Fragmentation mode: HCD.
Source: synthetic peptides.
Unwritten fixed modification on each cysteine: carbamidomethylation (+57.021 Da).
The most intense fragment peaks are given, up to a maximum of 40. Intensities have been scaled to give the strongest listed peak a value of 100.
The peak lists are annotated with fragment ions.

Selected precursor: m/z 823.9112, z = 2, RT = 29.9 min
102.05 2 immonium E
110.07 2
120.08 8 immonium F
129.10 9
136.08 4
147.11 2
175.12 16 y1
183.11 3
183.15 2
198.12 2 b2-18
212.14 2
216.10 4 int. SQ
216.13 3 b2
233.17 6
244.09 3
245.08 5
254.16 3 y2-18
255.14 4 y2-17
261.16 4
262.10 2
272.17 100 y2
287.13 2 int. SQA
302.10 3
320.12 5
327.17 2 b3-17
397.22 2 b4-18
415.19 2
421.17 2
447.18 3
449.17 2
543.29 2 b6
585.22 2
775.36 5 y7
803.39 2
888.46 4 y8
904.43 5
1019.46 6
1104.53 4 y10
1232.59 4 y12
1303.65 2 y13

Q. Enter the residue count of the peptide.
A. The peptide is 16 residues long.

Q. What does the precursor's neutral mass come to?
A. 1645.808 Da = 2 × (m/z − 1.00728).

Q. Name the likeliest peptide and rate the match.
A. KSQAGASELGPFSDPR [secure]

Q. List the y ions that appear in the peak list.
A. y1, y2, y7, y8, y10, y12 and y13.

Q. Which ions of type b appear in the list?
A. b2 and b6.